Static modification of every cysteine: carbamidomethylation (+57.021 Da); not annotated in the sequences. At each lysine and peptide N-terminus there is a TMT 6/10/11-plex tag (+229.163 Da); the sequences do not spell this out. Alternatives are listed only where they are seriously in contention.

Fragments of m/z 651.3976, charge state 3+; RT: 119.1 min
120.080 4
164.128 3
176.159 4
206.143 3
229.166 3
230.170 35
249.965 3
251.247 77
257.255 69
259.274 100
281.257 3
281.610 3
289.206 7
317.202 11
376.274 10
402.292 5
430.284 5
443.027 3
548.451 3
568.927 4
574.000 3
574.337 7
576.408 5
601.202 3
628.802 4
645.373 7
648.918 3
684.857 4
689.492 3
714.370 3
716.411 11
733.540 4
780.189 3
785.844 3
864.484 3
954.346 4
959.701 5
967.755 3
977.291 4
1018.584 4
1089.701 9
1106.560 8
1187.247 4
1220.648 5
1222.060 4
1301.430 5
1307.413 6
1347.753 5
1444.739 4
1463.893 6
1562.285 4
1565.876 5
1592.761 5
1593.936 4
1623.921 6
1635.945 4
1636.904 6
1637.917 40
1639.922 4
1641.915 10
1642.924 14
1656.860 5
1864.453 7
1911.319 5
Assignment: SIGSAAFNELKK
Conf.: strong, 90%
Modified residues: only the fixed ones
Intensity explained: 19%
Bonds covered: 8 of 11
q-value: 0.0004
Neutral mass: 1951.171 Da
Residues the ladder does not order: G3-S4, N8-E9, L10-K11
Ion assignments:
120.080 → immonium F
230.170 → intact tag
289.206 → a1
317.202 → b1
376.274 → y1
402.292 → a2
430.284 → b2
574.337 → b4
645.373 → b5
716.411 → b6
1089.701 → y5
1106.560 → b9

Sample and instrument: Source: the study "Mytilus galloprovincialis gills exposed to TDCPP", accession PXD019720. organism=Mytilus galloprovincialis. Sample details: run type: fraction series; material: gills; mixed conditions: control, solvent control (acetone) and TDCPP 10 µg/L at 7 and 28 days; extract: high pH reversed-phase peptide fraction; fraction: fraction 7. enzyme=trypsin. The instrument was LTQ Orbitrap Elite.